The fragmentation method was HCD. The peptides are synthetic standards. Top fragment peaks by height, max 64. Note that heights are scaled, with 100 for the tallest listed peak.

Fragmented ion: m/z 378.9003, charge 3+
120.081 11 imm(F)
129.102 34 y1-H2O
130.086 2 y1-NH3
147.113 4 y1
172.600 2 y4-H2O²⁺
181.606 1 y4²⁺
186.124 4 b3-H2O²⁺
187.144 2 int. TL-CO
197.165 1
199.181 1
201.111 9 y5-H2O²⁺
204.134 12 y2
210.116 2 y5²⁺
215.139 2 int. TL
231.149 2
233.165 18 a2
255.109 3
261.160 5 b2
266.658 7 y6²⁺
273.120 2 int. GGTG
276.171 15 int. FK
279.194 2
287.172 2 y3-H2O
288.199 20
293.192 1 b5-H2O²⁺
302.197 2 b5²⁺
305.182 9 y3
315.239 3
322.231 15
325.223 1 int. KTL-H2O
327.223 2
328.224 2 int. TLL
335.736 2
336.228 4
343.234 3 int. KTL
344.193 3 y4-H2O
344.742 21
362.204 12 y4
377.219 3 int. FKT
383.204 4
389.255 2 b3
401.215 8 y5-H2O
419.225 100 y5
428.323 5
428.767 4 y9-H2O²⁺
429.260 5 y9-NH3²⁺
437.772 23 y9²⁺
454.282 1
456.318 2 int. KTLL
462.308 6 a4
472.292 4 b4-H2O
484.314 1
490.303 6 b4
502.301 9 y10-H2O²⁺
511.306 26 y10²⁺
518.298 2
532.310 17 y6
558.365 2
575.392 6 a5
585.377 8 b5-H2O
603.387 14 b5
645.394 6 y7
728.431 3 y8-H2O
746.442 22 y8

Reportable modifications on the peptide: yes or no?
Negative.

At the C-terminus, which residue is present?
K = lysine.

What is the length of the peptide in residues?
11 amino acid residues.

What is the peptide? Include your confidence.
LFKTLLGGTGK
Confidence: confident, 99%

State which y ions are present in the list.
y1, y2, y3, y4, y5, y6, y7, y8, y9 and y10.

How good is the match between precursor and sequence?
The calculated m/z is 378.9009, so the error is -1.6 ppm.